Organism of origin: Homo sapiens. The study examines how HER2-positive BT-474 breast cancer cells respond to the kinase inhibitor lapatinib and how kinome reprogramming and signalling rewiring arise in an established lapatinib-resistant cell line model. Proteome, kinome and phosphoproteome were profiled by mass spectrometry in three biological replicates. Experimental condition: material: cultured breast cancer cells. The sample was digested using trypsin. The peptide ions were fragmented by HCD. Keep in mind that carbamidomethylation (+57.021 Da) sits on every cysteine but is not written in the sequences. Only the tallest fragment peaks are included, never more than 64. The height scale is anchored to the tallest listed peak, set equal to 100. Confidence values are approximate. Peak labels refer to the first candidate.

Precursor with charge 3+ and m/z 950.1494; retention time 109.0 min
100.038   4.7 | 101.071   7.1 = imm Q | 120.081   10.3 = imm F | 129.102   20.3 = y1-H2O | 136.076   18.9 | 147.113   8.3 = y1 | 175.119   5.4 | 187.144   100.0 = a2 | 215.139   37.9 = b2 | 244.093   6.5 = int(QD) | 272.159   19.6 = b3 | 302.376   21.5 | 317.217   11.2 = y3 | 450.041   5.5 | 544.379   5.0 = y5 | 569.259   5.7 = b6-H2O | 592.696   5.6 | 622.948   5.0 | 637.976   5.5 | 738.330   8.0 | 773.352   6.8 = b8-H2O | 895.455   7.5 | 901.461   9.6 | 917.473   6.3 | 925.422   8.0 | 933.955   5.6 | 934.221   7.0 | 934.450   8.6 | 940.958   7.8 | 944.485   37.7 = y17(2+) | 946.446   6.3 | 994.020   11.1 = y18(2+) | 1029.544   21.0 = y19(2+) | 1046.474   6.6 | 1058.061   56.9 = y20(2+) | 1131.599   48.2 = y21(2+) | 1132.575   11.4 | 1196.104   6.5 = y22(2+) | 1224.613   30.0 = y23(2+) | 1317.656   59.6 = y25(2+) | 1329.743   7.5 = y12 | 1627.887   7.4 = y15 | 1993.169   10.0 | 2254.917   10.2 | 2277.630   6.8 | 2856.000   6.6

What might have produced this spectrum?
1. TLGEGEFGAVMEGQLNQDDSILKVAVK, probability 99%

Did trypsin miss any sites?
1 missed: after K23.

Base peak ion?
m/z 187.144 = a2; the first 2 residues (TL), charge 1+, minus CO.

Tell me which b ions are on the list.
b2 and b3.

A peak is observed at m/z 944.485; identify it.
Peak m/z 944.485 -> y17(2+): the last 17 residues (MEGQLNQDDSILKVAVK), charge 2+.